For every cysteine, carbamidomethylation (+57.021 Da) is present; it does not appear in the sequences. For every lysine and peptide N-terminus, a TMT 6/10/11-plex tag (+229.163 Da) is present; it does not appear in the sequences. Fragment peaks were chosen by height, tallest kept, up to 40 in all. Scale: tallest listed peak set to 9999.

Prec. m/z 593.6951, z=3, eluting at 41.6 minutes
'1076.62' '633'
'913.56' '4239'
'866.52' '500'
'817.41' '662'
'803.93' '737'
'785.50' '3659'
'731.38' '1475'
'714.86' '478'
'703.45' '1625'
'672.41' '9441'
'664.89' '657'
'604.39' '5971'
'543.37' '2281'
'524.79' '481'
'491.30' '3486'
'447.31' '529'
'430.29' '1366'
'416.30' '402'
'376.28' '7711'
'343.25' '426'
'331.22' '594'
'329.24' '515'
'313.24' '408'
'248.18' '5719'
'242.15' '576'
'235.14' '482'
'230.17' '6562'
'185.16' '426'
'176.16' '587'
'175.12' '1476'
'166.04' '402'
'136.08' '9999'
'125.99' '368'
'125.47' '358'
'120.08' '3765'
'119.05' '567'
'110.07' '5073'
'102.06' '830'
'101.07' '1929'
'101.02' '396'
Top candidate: TVLELQYVLDK
Confidence in the match: very strong
Modifications: only the fixed ones | Chemical formula: C77[13C]8H141N15[15N]2O23 | Calculated mass: 1778.0595 Da | From protein: Caprin-1 (CAPRIN1, Q14444) | Location: 148-158 | Taxon: Homo sapiens | Stretches of unproven order: none
Marked peaks:
'1076.62' '633' "b7"
'913.56' '4239' "b6"
'866.52' '500' "y5"
'817.41' '662' "unknown"
'803.93' '737' "unknown"
'785.50' '3659' "b5"
'731.38' '1475' "unknown"
'714.86' '478' "unknown"
'703.45' '1625' "y4"
'672.41' '9441' "b4"
'664.89' '657' "unknown"
'604.39' '5971' "y3"
'543.37' '2281' "b3"
'524.79' '481' "unknown"
'491.30' '3486' "y2"
'447.31' '529' "unknown"
'430.29' '1366' "b2"
'416.30' '402' "unknown"
'376.28' '7711' "y1"
'343.25' '426' "unknown"
'331.22' '594' "b1"
'329.24' '515' "unknown"
'313.24' '408' "unknown"
'248.18' '5719' "unknown"
'242.15' '576' "int. LQ"
'235.14' '482' "unknown"
'230.17' '6562' "whole tag"
'185.16' '426' "unknown"
'176.16' '587' "unknown"
'175.12' '1476' "unknown"
'166.04' '402' "unknown"
'136.08' '9999' "imm. Y"
'125.99' '368' "unknown"
'125.47' '358' "unknown"
'120.08' '3765' "unknown"
'119.05' '567' "unknown"
'110.07' '5073' "unknown"
'102.06' '830' "imm. E"
'101.07' '1929' "imm. Q"
'101.02' '396' "unknown"

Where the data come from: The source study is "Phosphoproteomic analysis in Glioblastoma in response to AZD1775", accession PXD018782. The biological source of the sample is Homo sapiens. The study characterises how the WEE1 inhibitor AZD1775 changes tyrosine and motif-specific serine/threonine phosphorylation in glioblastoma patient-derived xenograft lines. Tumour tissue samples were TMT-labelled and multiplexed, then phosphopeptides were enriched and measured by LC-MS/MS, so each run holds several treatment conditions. Digestion protease: trypsin. Peptides were fragmented with HCD.